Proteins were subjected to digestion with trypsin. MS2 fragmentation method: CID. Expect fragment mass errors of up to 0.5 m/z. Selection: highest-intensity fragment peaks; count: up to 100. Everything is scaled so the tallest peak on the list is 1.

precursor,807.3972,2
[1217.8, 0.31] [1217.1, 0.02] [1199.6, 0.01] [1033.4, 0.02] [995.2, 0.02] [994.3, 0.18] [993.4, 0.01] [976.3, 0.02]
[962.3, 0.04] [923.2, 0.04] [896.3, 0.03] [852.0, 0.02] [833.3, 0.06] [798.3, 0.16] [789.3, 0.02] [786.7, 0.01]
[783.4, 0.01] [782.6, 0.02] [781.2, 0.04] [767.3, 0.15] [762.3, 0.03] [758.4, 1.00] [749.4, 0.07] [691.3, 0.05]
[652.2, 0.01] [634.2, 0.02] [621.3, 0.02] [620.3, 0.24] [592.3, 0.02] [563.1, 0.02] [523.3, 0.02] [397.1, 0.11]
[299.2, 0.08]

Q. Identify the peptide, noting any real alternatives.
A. [TMT6plex]-S[Phospho]PSAEAAAPPPGPR
Certainty: 99%
Could also be: none found

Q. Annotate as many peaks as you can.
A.
397.1 → b1
523.3 → y5
563.1 → b3-H2O
620.3 → y6
621.3 → y6 iso1
634.2 → b4-H2O
652.2 → b4
691.3 → y7
758.4 → parent-H3PO4²⁺
762.3 → y8
781.2 → b5
798.3 → parent-H2O²⁺
833.3 → y9
896.3 → b8-H3PO4
923.2 → b7
962.3 → y10
976.3 → b8-H2O
993.4 → b9-H3PO4
994.3 → b8
995.2 → b8 iso1
1033.4 → y11

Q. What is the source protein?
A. G protein-regulated inducer of neurite outgrowth 1 (Gprin1, Q3UNH4), residues 691 to 704.